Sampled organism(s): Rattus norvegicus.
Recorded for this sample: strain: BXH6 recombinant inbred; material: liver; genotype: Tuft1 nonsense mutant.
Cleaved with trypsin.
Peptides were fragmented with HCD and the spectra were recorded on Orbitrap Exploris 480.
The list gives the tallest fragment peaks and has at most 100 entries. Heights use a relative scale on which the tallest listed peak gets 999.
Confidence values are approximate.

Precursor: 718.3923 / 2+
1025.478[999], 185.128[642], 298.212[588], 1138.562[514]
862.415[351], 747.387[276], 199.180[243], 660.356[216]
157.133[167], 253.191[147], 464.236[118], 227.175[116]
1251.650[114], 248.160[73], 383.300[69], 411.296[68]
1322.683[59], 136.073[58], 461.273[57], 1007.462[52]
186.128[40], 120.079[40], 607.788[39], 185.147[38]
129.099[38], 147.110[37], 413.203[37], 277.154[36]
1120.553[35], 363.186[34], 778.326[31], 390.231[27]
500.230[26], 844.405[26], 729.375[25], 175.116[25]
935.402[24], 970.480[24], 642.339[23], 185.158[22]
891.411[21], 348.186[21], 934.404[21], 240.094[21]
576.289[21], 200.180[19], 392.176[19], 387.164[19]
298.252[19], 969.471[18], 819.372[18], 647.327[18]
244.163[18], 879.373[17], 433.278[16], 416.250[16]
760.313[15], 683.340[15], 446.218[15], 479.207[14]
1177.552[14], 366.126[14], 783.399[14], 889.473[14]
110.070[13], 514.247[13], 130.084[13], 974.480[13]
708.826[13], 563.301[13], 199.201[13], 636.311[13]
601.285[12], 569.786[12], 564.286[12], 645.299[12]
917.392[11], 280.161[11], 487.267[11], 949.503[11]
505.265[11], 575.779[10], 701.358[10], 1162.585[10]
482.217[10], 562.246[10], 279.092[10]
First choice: IAIIYDSPVTDTK (99%)
Modified residues: none; Error: +6.6 ppm; Intensity explained: 81%; Species: Rattus norvegicus; Order taken from the database: T12-K13
Peak assignments:
mz,ion
248.160,y2 +TK
363.186,y3 +D
464.236,y4 +T
563.301,y5 +V
660.356,y6 +P
747.387,y7 +S
862.415,y8 +D
1025.478,y9 +Y
1138.562,y10 +I
569.786,y10^2
1251.650,y11 +I
1322.683,y12 +A
185.128,b2 +IA
298.212,b3 +I
411.296,b4 +I
130.084,y1-NH3
642.339,y6-H2O
729.375,y7-H2O
844.405,y8-H2O
1007.462,y9-H2O
1120.553,y10-H2O
157.133,a2
383.300,a4
199.180,internal-II-CO
227.175,internal-II
277.154,internal-IY
413.203,internal-PVTD
461.273,internal-AIIY
505.265,internal-IIYD
514.247,internal-PVTDT
136.073,immonium Y